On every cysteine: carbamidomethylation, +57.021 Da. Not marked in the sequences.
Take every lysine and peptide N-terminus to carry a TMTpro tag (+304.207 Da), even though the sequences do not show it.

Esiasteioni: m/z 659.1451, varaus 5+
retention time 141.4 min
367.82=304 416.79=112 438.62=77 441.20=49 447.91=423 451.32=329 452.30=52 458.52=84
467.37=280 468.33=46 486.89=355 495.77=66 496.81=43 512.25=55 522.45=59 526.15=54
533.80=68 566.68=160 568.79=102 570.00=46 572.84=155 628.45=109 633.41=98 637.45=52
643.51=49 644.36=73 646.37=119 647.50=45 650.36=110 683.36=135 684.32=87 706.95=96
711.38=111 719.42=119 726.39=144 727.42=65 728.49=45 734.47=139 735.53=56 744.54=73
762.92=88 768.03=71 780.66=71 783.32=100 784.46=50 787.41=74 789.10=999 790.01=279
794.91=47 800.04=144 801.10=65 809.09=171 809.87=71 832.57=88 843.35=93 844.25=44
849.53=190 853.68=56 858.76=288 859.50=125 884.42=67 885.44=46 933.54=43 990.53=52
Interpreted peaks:
367.82	y(4) 2+
447.91	y(5) 2+
451.32	y(1)
452.30	y(1) isotope
522.45	y(2)
568.79	y(7) 2+
633.41	y(8) 2+
637.45	y(3)
719.42	b(4)
734.47	y(4)
744.54	b(12) 2+
789.10	y(11) 2+
800.04	b(13)-H2O 2+
809.09	b(13) 2+
832.57	b(5)
849.53	b(14)-H2O 2+
858.76	b(14) 2+
933.54	b(6)
990.53	b(7)
First choice: LEGDLTGPSVDVEVPDVELECPDAK
Certainty: confident
PTMs: only the fixed ones
Chemical formula: C130[13C]14H233N29[15N]4O51S
Calculated mass: 3290.6725 Da
Matched intensity: 47%
Backbone bonds with an ion: 14 of 24
From protein: Neuroblast differentiation-associated protein AHNAK (AHNAK, Q09666)
Organism: Homo sapiens

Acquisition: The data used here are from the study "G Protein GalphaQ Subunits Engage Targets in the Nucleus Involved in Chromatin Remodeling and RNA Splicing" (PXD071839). The origin of the sample is Homo sapiens. Experimental condition: strain: HEK293A; material: cells; extract: streptavidin pulldown of biotinylated proteins; multiplexed conditions: Galphaq(Q209L)-TurboID, Galphaq(wild type)-TurboID, TurboID-CaaX control. Digested with trypsin. Recorded with CID fragmentation (instrument: Orbitrap Fusion). Fragment tolerance: 0.5 m/z.